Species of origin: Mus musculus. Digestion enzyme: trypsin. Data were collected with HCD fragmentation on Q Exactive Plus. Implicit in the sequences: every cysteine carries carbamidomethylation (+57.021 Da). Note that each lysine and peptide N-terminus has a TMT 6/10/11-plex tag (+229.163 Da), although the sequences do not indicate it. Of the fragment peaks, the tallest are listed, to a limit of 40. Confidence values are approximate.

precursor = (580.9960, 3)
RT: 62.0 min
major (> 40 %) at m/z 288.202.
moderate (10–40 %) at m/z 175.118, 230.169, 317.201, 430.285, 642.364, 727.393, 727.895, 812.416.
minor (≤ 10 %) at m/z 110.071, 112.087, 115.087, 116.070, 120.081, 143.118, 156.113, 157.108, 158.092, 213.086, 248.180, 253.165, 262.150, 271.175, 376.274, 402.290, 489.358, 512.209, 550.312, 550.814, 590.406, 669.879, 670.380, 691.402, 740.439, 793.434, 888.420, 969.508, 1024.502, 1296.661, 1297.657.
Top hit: SLPDLGLRQEN[Deamidated]IR (high)
Mass error: -4.1 ppm | Share of listed intensity explained: 79% | Neutral mass: 1739.966 Da | Stretches of unproven order: P3-D4, L5-E10
Peak assignments: imm R-NH3 = 112.087 | y1-H2O+ = 157.108 | y1-NH3+ = 158.092 | y1+ = 175.118 | PD internal = 213.086 | intact tag = 230.169 | y2-NH3+ = 271.175 | y2+ = 288.202 | b1+ = 317.201 | a2+ = 402.290 | b2+ = 430.285 | y9++ = 550.312 | y9++ 13C = 550.814 | b4+ = 642.364 | b10++ = 669.879 | b10++ 13C = 670.380 | b11++ = 727.393 | b11++ 13C = 727.895 | y8-NH3+ = 969.508